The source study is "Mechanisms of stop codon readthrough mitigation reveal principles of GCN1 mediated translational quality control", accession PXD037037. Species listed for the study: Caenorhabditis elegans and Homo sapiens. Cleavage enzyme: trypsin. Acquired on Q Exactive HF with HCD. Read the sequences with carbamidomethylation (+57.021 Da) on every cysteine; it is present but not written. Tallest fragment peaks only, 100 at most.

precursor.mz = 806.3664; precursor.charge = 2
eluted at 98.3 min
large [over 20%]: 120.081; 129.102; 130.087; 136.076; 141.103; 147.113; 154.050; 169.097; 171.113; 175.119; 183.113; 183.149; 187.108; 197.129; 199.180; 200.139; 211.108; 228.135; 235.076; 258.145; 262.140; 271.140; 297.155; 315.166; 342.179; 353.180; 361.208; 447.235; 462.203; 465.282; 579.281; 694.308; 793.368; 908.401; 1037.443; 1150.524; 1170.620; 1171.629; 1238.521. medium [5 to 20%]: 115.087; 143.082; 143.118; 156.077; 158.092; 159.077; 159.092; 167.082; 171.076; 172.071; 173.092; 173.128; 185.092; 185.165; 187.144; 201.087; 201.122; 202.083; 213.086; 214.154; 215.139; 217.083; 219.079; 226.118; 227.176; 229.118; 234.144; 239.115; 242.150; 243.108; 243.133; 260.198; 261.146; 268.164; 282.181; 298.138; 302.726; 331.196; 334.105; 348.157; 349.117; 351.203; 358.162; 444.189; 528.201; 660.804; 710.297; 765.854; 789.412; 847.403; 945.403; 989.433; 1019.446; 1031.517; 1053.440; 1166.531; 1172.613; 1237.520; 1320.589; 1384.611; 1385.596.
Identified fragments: 129.102 [y1-H2O], 130.087 [y1-NH3], 147.113 [y1], 200.139 [a2], 211.108 [b2-NH3], 228.135 [b2], 262.140 [y2], 297.155 [b3-H2O], 298.138 [b3-NH3], 315.166 [b3], 334.105 [DSM internal], 348.157 [SM[+15.9949]I internal], 349.117 [NSM[+15.9949] internal], 358.162 [IED internal], 361.208 [y3], 444.189 [b4-H2O], 462.203 [b4], 579.281 [y5], 694.308 [y6], 908.401 [y8], 1037.443 [y9], 1150.524 [y10]
Sequence: LNSM[+15.9949]IEDVDSMVDK, probability 99%
Molecular formula: C65H110N16O27S2
Bonds covered: 10 of 13
Source protein: Mitochondrial proton/calcium exchanger protein (letm-1, Q9XVM0)
Location: 562-575
Protein's organism: Caenorhabditis elegans
Precursor neutral mass: 1610.718 Da
Order not fixed by the main ion series: L1-N2, D7-V8, S10-M11